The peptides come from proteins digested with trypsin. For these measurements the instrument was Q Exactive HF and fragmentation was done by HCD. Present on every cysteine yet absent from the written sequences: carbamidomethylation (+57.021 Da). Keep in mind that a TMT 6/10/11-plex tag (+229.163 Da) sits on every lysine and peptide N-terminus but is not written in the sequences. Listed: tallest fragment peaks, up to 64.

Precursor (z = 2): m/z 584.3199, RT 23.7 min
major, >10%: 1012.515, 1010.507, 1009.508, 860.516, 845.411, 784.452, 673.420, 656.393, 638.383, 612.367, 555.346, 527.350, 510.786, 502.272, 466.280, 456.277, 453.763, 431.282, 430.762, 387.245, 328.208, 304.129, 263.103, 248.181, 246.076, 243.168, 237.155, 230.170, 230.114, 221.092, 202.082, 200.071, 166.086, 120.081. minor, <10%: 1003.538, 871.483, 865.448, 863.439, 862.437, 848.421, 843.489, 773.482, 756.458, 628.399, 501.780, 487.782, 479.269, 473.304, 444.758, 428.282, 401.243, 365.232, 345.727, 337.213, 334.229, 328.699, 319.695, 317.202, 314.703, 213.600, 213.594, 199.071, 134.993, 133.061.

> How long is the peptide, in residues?
It has 8 residues.

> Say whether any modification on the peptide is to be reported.
No modification to report.

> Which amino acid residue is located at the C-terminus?
It is phenylalanine (F).

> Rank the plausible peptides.
  SRVTQSNF (99%)

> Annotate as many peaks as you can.
- imm F, 120.08
- y1, 166.09
- whole tag, 230.17
- y2-NH3, 263.10
- b1, 317.20
- b4-H2O²⁺, 328.21
- b4-NH3²⁺, 328.70
- b4²⁺, 337.21
- b5²⁺, 401.24
- b6²⁺, 444.76
- b2-NH3, 456.28
- b2, 473.30
- b7²⁺, 501.78
- b3-NH3, 555.35
- b4-NH3, 656.39
- b4, 673.42
- b5-NH3, 784.45
- b6-NH3, 871.48